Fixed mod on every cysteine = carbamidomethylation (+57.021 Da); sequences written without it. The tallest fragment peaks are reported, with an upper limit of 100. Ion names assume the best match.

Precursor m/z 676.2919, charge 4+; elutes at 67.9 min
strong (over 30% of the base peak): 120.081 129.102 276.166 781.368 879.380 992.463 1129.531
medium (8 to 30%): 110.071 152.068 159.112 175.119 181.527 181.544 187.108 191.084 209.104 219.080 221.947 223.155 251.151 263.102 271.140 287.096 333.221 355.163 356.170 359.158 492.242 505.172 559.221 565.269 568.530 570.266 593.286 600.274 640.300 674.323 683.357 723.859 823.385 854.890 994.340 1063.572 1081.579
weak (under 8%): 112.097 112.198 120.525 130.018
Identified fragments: 175.119 -> y1+ +R, 276.166 -> y2+ +T, 492.242 -> y4+ +SE, 593.286 -> y5+ +T, 879.380 -> y8+ +GND, 992.463 -> y9+ +I, 1129.531 -> y10+ +H, 565.269 -> y10++, 674.323 -> y12++ +FA, 723.859 -> y13++ +V, 781.368 -> y14++ +D, 854.890 -> y15++ +F, 570.266 -> y15+++, 359.158 -> b4+, 559.221 -> b6-H2O+, 129.102 -> a2+, 191.084 -> internal SM-CO, 209.104 -> internal AH, 219.080 -> internal SM, 223.155 -> internal HI-CO, 251.151 -> internal HI, 263.102 -> internal DF, 356.170 -> internal FAH, 110.071 -> imm. H, 120.081 -> imm. F
Peptide call: VGDSMSMGNDFDVFAHIGNDTSETR, very strong
Modified residues: none
Elemental formula: C111H168N32O43S2
Theoretical neutral mass: 2701.1384 Da
Precursor error: +0.0 ppm
Matched intensity: 71%
Cleavages seen: 12 of 24
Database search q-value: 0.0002
Protein match: Protein-glutamine gamma-glutamyltransferase 2 (Tgm2, P21981)
Protein's organism: Mus musculus
Residues whose order the peaks leave open: V1-S4, M5-D10, F14-A15, G18-D20, S22-E23

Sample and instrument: The material is from Mus musculus. Sample conditions: material: liver extracellular matrix scaffold; genotype: wild type (Mfap2+/+ littermate); treatment: carbon tetrachloride (CCl4) injection; time: 8 weeks of CCl4; extract: decellularized insoluble matrix, in-solution digest. Digestion: trypsin. The instrument in this experiment was LTQ Orbitrap Elite; ions were fragmented by HCD.